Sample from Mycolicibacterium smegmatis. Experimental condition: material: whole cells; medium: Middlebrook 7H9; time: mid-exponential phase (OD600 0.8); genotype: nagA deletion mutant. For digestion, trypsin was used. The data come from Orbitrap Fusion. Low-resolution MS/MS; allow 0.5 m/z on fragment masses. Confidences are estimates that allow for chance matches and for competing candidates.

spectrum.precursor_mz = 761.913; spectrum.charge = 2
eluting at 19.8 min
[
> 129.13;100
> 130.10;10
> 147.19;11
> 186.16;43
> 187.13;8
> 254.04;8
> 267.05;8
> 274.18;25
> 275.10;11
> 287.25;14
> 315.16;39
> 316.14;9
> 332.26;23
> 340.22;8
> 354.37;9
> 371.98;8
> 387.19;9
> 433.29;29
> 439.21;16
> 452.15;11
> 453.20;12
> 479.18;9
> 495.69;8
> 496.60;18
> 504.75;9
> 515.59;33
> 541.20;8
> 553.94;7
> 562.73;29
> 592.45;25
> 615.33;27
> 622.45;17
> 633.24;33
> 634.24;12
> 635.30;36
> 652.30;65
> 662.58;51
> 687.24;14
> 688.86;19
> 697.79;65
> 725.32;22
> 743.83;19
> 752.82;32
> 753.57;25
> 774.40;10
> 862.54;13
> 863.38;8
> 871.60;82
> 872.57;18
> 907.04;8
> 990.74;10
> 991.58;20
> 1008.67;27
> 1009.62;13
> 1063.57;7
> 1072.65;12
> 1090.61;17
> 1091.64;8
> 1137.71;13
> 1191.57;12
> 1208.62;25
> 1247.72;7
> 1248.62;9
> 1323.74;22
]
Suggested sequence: KAN[Deamidated]AEHPIEVTGKK
Confidence: high
Formula: C66H111N19O22; Calculated monoisotopic mass: 1521.8151 Da; Bonds covered: 12 of 13; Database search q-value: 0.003; Protein match: Ketol-acid reductoisomerase (NADP(+)) (ilvC, A0QUX8); Measured neutral mass: 1521.811 Da; Order not shown by the fragments: E9-V10
Annotation: 129.13 -> y1-18, 147.19 -> y1, 287.25 -> a3, 315.16 -> b3, 332.26 -> y3, 433.29 -> y4, 504.75 -> y9^2, 635.30 -> b6-17, 652.30 -> b6, 662.58 -> y12^2, 688.86 -> b13^2 or y13-18^2, 697.79 -> y13^2, 752.82 -> prec-18^2, 774.40 -> y7, 862.54 -> b8, 863.38 -> b8 13C, 871.60 -> y8, 872.57 -> y8 13C, 991.58 -> b9 or y9-17, 1008.67 -> y9, 1009.62 -> y9 13C, 1072.65 -> b10-18, 1090.61 -> b10, 1091.64 -> b10 13C, 1137.71 -> y10, 1191.57 -> b11, 1208.62 -> y11, 1248.62 -> b12, 1323.74 -> y12